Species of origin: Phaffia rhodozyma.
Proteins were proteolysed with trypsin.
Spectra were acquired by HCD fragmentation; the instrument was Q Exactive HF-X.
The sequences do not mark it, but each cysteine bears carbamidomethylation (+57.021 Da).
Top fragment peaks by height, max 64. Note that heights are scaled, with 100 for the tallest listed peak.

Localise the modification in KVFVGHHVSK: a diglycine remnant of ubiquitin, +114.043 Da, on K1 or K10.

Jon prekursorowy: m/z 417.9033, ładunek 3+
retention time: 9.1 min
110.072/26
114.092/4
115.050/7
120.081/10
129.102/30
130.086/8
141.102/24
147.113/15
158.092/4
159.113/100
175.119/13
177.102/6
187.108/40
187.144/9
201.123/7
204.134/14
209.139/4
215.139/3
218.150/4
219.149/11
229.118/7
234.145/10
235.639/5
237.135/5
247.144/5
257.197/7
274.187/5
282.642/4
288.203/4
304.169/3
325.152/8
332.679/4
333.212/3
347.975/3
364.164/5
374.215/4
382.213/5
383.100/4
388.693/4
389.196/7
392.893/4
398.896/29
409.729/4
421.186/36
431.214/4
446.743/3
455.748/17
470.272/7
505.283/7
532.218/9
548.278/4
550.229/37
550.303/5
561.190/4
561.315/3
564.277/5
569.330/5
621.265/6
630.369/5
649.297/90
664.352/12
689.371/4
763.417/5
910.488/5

The site turns out to be K1: K(gg)VFVGHHVSK. A fit to y1 at 147.113, y8++ at 455.748 and y6 at 664.352 is obtained with K1 and not with K10.

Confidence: 99%
What each peak is: 110.072 -> imm. H, 120.081 -> imm. F, 129.102 -> y1-H2O, 130.086 -> y1-NH3, 147.113 -> y1, 234.145 -> y2, 235.639 -> y4++, 304.169 -> y5++, 332.679 -> y6++, 333.212 -> y3, 382.213 -> y7++, 446.743 -> y8-H2O++, 455.748 -> y8++, 470.272 -> y4, 505.283 -> y9++, 664.352 -> y6, 763.417 -> y7, 910.488 -> y8
Probable second peptide in the scan: SVVEGCGK [z=2] - 187.108 -> b2, 204.134 -> y2, 364.164 -> y3, 421.186 -> y4, 550.229 -> y5, 649.297 -> y6